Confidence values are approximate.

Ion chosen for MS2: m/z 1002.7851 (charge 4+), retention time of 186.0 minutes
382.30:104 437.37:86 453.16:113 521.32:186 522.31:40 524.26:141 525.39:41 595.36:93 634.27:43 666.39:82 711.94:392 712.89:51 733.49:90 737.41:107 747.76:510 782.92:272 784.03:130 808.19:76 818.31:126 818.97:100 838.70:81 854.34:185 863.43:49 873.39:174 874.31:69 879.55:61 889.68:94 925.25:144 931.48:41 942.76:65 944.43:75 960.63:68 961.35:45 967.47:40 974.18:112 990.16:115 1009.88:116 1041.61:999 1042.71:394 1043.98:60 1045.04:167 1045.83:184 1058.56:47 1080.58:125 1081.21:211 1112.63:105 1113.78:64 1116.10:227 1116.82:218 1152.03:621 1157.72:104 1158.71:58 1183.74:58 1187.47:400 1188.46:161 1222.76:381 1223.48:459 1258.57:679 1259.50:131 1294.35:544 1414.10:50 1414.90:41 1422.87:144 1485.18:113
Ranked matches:
1. [TMT6plex]-GFEGLPDLVSGLNFEAAAAAAAAAAAPAAAAPAPAAEEK[TMT6plex] [probable, 90%]
PTMs: a TMT 6/10/11-plex tag on the N-terminus and a TMT 6/10/11-plex tag on K39
Mass error: +1.7 ppm
Matched intensity: 63%
Protein match: Nascent polypeptide-associated complex subunit beta (PAPYR_10044, A0ABQ8U6W8)
Location: 116-154
Measured neutral mass: 4007.111 Da
Identified fragments: y3 +EEK[TMT6plex] = 634.27 | y6 +PAA = 873.39 | y6^2+ = 437.37 | y7 +A = 944.43 | y8 +P = 1041.61 | y8^2+ = 521.32 | y9 +A = 1112.63 | y10 +A = 1183.74 | y13 +PAA = 1422.87 | y13^2+ = 711.94 | y14^2+ +A = 747.76 | y15^2+ +A = 782.92 | y18^2+ +AAA = 889.68 | y19^2+ +A = 925.25 | y20^2+ +A = 960.63 | b5 = 733.49 | b8 +PDL = 1058.56 | b9 +V = 1157.72 | b14^2+ = 838.70 | b17^2+ +EAA = 974.18 | b19^2+ +AA = 1045.04 | b20^2+ +A = 1080.58 | b21^2+ +A = 1116.10 | b22^2+ +A = 1152.03 | b23^2+ +A = 1187.47 | b24^2+ +A = 1222.76 | b25^2+ +A = 1258.57 | y6 isotope = 874.31 | y8 isotope = 1042.71 | y9 isotope = 1113.78 | b9 isotope = 1158.71

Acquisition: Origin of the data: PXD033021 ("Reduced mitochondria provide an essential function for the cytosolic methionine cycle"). Sample organism: Paratrimastix pyriformis. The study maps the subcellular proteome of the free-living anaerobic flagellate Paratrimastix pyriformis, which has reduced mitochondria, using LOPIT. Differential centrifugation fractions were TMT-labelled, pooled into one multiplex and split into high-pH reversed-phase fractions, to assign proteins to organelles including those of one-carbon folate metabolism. Recorded for this sample: material: cells; tmt channels: differential centrifugation subcellular fractions (LOPIT). Digest: trypsin. Acquisition: CID on Orbitrap Fusion. Fragment tolerance: 0.5 m/z.